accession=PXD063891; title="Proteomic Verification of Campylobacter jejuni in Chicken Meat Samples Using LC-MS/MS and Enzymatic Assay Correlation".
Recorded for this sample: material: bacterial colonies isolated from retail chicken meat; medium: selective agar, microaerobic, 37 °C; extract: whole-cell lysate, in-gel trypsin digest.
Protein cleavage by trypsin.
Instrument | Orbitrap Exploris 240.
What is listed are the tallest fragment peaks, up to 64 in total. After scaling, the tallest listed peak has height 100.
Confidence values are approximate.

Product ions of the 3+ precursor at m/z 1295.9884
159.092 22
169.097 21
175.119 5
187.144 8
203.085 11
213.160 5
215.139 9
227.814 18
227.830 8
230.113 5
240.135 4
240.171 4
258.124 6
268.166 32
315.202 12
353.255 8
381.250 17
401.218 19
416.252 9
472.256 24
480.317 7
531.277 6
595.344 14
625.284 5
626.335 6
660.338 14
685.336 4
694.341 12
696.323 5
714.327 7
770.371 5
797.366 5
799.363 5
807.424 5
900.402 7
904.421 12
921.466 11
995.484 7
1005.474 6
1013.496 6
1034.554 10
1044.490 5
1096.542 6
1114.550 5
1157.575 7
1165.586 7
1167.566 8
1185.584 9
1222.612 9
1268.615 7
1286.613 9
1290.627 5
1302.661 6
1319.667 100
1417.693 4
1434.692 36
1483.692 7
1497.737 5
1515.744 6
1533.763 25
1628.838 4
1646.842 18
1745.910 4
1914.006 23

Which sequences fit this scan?
TLWAPDDTITATTQIEGSAPAVIVDPGMLNLYDTPAK - confident

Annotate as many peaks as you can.
ion	m/z
y12	1319.667
y13	1434.692
internal PAV	268.166
y14	1533.763
b4	472.256
y18	1914.006
imm(W)	159.092
internal AP	169.097
b3	401.218
y15	1646.842
internal PAVI	381.250
y12^2	660.338
internal PAVIVD	595.344
y3	315.202
y6	694.341
y8	921.466
y9	1034.554
b12	1286.613
y11	1222.612
y4	416.252
b2	215.139
b11	1185.584
a2	187.144
b11-18	1167.566
internal PAVIV	480.317
b12-18	1268.615
b8	900.402
b9-18	995.484
y10	1165.586
internal WA	258.124
y5	531.277
internal PGMLNL	626.335
b9	1013.496
b10-18	1096.542
b14	1515.744
internal TQ	230.113
y7	807.424
b14-18	1497.737
b10	1114.550
b7	799.363
internal VI	213.160
internal APA	240.135
y16	1745.910

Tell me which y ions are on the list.
y3, y4, y5, y6, y7, y8, y9, y10, y11, y12, y13, y14, y15, y16 and y18.